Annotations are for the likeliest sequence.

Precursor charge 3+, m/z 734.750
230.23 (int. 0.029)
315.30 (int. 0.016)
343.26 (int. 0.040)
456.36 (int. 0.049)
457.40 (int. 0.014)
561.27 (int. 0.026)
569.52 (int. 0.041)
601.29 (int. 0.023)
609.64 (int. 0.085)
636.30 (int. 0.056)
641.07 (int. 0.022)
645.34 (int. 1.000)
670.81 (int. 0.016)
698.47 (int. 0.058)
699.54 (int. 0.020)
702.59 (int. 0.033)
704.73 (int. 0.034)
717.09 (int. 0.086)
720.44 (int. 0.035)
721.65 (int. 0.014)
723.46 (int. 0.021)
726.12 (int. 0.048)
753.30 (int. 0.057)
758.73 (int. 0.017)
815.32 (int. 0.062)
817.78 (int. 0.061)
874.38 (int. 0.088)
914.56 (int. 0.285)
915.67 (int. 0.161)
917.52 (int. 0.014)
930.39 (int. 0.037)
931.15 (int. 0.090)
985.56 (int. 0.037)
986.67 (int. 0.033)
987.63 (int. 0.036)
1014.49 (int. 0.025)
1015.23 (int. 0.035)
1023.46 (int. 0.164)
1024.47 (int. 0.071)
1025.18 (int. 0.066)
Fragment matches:
315.30	a1
343.26	b1
456.36	b2
457.40	b2 isotope
569.52	b3
609.64	y7++
645.34	y3 or y8++
698.47	b4
699.54	b4 isotope
702.59	y9++
874.38	y12++
914.56	b6
915.67	b6 isotope
985.56	b7
1014.49	b13++
Assignment: [+229.1629]-LLLETDAPWC[+57.0215]EIK[+229.1629]R
ID confidence: 99%
PTMs: a TMT 6/10/11-plex tag on the N-terminus, carbamidomethylation on C10 and a TMT 6/10/11-plex tag on K13; Calculated monoisotopic mass: 2201.2284 Da; Explained intensity: 63%; Backbone bonds with an ion: 8 of 13; Source protein: Deoxyribonuclease Tat-D (YBL055C, P34220); Order taken from the database: P8-K13

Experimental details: Sample: Saccharomyces cerevisiae. Reduction (TCEP), alkylation (iodoacetamide), chloroform-methanol cleanup, trypsin digestion, Sep-Pak desalting, TMT 2-plex labelling, basic-pH C18 fractionation into super-fractions, nano-LC C18 on Orbitrap Fusion/Lumos with CID MS2 ion trap and SPS-HCD MS3 (multinotch). The sample: run type: fraction series; method: TMT 2-plex, multinotch SPS-MS3, Orbitrap Fusion; fraction: super-fraction 12. Low-resolution MS/MS; allow 0.5 m/z on fragment masses.